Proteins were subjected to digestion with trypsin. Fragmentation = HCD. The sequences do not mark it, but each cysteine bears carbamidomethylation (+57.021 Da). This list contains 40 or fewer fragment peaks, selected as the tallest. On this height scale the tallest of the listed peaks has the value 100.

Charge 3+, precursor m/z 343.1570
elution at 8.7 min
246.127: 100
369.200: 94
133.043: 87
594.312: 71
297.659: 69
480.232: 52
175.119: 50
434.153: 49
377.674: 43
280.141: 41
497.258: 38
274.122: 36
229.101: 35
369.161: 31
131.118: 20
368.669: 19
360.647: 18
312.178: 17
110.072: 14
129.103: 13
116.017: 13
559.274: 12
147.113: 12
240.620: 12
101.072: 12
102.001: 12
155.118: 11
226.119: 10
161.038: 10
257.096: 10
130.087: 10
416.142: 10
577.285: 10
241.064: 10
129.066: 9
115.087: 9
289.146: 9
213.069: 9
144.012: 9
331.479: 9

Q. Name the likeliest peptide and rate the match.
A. CLCPQGHR, probability 99%

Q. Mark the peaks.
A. 175.12 [y1 +R] | 312.18 [y2 +H] | 369.20 [y3 +G] | 497.26 [y4 +Q] | 594.31 [y5 +P] | 297.66 [y5^2+] | 377.67 [y6^2+ +C] | 274.12 [b2 +CL] | 434.15 [b3 +C] | 480.23 [y4-17] | 240.62 [y4-17^2+] | 577.29 [y5-17] | 289.15 [y5-17^2+] | 369.16 [y6-17^2+] | 416.14 [b3-18] | 133.04 [a1] | 246.13 [a2] | 226.12 [internal-PQ] | 101.07 [Q immonium] | 110.07 [H immonium]

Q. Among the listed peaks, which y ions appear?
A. y1, y2, y3, y4, y5 and y6.

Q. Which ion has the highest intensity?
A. What appears at m/z 246.127 is a2, namely the first 2 residues (CL), charge 1+, minus CO.

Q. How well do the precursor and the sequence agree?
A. Using the theoretical m/z of 343.1569, one obtains an error of +0.4 ppm.